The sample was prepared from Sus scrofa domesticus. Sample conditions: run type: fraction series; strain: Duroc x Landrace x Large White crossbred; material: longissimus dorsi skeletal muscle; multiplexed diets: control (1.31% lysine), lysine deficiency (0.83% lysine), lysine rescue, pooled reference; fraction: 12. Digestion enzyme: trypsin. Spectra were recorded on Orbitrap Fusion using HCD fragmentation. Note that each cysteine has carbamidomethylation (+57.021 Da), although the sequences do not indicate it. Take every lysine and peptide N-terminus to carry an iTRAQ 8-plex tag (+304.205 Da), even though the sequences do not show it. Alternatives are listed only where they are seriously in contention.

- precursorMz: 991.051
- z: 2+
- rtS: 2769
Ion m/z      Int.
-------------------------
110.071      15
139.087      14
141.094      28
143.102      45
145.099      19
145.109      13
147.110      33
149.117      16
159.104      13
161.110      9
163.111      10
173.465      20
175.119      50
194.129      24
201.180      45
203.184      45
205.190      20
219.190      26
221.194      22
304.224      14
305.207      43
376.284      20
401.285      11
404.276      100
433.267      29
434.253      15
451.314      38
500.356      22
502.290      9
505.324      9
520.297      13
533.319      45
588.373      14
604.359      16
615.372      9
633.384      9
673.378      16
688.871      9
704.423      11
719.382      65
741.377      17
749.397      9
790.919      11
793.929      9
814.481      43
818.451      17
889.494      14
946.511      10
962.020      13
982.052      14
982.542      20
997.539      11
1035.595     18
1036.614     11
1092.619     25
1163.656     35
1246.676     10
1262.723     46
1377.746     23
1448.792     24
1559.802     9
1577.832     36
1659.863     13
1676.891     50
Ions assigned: 110.07 (imm. H), 433.27 (b1), 451.31 (y1), 502.29 (b2-18), 520.30 (b2), 588.37 (y2), 615.37 (b3-18), 633.38 (b3), 704.42 (b4), 982.05 (prec-18^2+), 982.54 (prec-17^2+), 1246.68 (b9)
Sequence: QSIAGLEENFHK, 85%
Modifications: only the fixed ones | Molecular formula: C74[13C]14H141N23[15N]2O26 | Theoretical neutral mass: 1980.0890 Da | Intensity explained: 13% | Backbone bonds with an ion: 7 of 11 | Observed mass: 1980.087 Da | Cleavage: one end was not made by the enzyme | Order taken from the database: G5-N9